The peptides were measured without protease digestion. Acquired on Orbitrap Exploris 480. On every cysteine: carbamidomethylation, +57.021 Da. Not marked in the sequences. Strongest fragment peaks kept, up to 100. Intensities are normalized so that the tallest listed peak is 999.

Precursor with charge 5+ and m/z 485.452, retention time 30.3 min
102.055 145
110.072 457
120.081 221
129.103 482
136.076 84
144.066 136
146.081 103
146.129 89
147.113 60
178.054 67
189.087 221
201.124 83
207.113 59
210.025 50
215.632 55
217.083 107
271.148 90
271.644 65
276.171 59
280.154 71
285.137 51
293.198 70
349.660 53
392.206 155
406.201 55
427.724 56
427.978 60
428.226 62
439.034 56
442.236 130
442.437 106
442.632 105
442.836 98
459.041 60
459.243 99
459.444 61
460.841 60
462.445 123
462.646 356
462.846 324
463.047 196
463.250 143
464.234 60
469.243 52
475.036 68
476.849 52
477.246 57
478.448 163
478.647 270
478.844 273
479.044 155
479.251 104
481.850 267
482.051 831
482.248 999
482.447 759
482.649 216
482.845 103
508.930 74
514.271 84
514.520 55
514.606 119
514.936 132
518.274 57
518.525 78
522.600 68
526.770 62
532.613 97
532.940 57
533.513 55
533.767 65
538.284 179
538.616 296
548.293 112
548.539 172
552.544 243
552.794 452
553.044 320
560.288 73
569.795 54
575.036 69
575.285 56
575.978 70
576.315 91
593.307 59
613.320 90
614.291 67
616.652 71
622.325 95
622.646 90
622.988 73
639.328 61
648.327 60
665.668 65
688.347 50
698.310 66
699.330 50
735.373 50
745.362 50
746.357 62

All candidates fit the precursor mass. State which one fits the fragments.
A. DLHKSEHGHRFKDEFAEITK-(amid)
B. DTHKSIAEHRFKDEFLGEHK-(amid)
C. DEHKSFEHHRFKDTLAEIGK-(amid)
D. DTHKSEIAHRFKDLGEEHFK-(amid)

Best fit: D

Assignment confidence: 99%
Peak assignments:
Imm-E	102.055
Imm-H	110.072
Imm-F	120.081
y1-NH3+	129.103
y1+	146.129
a2+	189.087
y3++	215.632
b2+	217.083
y4-H2O++	271.148
y4-NH3++	271.644
y2-NH3+	276.171
y4++	280.154
b5++	285.137
y2+	293.198
b6++	349.660
b7++	406.201
y18^5	442.236
y18^5 M+1	442.437
y19^5	462.445
b4-H2O+	464.234
parent-H2O^5	481.850
parent-NH3^5	482.051
parent-NH3^5 M+1	482.248
parent-NH3^5 M+2	482.447
parent-NH3^5 M+3	482.649
y12+++	514.606
y12+++ M+1	514.936
b13+++	522.600
y13+++	538.284
y13+++ M+1	538.616
b14+++	560.288
y14+++	575.978
y14+++ M+1	576.315
b16+++	622.325
y5+	688.347
b6+	698.310
y6+	745.362